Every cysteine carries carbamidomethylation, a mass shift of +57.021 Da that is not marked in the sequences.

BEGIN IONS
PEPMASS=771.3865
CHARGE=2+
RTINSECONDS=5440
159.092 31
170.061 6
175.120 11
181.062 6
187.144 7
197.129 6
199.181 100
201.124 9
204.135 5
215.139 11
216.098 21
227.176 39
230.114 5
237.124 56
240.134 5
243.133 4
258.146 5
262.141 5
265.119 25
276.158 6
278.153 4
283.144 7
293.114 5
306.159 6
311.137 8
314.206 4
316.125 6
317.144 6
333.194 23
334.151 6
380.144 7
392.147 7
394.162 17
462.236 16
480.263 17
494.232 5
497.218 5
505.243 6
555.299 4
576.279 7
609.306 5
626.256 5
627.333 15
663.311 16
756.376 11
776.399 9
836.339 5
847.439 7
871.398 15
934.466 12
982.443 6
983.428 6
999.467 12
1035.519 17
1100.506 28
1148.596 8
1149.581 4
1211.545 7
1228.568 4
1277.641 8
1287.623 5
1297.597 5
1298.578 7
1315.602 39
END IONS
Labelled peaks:
262.141,y2
505.243,y4
576.279,y5
663.311,y6
776.399,y7
847.439,y8
934.466,y9
1035.519,y10
1148.596,y11
1277.641,y12
265.119,b2
394.162,b3
237.124,a2
216.098,SAG internal
159.092,immonium W
Call: TYELTSAISAGWDK (fairly high, 90%)
Intensity explained: 31%
Bonds covered: 10 of 13
Precursor neutral mass: 1540.758 Da

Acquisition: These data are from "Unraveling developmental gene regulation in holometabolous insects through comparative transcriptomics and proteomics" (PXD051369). Material from Bombyx mori was analysed. Cryo-milled whole animals lysed in LDS/DTT, short NuPAGE gel run, in-gel trypsin digestion, C18 StageTips; 50 cm C18 nanoLC, Orbitrap Exploris 480, positive mode, top-20 DDA; MaxQuant LFQ. Peptides were produced with trypsin as the protease. Spectra were recorded on Orbitrap Exploris 480 using HCD fragmentation.